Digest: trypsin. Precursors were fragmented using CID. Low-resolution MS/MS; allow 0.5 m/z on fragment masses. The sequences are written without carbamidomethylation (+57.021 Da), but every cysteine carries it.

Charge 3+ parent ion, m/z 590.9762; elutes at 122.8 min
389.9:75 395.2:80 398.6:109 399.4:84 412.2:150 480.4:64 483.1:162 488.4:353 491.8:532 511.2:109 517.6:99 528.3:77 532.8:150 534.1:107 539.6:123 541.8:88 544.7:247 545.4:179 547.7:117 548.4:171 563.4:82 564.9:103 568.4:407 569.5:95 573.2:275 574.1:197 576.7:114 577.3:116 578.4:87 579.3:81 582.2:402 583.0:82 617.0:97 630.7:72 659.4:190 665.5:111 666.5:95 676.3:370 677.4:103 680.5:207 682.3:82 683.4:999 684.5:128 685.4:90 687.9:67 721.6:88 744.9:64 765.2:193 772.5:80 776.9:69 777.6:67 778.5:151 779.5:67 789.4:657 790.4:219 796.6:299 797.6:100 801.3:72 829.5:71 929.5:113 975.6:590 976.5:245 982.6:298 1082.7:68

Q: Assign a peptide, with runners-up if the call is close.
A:
* LGYDQVLWLDGVEQK(+8.01) (confident)

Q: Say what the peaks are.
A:
389.9 → y7-18^2
412.2 → y3
488.4 → b8^2
491.8 → y8^2
511.2 → y4
544.7 → b9^2
548.4 → y9^2
568.4 → y5
569.5 → y5 isotope
577.3 → b5
630.7 → b11^2
676.3 → b6
677.4 → b6 isotope
680.5 → b12^2
683.4 → y6
684.5 → y6 isotope
744.9 → b13^2
789.4 → b7
790.4 → b7 isotope
796.6 → y7
797.6 → y7 isotope
829.5 → y14^2
975.6 → b8
976.5 → b8 isotope
982.6 → y8

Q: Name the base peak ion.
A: m/z 683.4 is identified as y6, representing the last 6 residues (DGVEQK), charge 1+.

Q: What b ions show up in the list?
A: b5, b6, b7, b8, b9, b11, b12 and b13.